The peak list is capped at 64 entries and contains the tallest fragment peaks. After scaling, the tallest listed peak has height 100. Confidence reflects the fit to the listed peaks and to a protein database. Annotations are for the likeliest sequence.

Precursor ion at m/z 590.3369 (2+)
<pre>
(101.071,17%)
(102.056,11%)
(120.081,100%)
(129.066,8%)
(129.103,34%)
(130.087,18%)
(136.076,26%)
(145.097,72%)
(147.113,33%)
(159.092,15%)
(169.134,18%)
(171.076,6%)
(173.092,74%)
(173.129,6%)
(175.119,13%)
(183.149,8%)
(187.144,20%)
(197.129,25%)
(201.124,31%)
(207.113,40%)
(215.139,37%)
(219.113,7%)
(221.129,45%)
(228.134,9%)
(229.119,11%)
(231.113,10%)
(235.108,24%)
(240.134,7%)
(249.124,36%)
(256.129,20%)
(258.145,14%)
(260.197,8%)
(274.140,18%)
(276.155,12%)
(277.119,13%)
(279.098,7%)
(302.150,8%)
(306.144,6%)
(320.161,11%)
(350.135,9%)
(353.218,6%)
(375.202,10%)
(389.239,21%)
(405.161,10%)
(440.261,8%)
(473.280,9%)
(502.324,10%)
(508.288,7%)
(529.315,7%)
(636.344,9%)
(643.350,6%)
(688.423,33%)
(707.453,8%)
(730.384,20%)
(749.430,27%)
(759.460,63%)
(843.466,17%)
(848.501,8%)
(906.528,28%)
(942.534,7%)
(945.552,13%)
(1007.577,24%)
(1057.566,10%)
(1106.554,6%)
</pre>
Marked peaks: y1 at 147.113 | y2 at 276.155 | y3 at 389.239 | y4 at 502.324 | y6 at 688.423 | y7 at 759.460 | y8 at 906.528 | y9 at 1007.577 | b2 at 173.092 | b3 at 274.140 | y1-18 at 129.103 | y1-17 at 130.087 | y2-18 at 258.145 | b3-18 at 256.129 | a2 at 145.097 | internal SI-28 at 173.129 | internal SI at 201.124 | internal FA at 219.113 | internal TF-28 at 221.129 | internal TF-18 at 231.113 | internal TF at 249.124 | internal ATF-18 at 302.150 | internal ATF at 320.161 | immonium E at 102.056 | immonium F at 120.081
Suggested sequence: TATFAVSILEK
Estimated confidence: 99%
Close rivals: -
Modified residues: none; Monoisotopic mass: 1178.6547 Da; Mass error: +3.9 ppm; Explained intensity: 59%; Bond coverage: 8 of 10; Measured neutral mass: 1178.659 Da

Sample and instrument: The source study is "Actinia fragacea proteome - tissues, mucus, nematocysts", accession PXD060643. Biological source: Actinia fragacea. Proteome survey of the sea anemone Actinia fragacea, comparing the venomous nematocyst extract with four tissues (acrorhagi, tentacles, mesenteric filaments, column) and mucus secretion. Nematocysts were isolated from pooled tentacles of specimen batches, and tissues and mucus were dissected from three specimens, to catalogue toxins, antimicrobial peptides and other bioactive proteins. Conditions of this sample: extract: SDT buffer protein extract, trypsin digest. The enzyme used for digestion was trypsin. Instrument used: Q Exactive HF. Fragmentation used: HCD.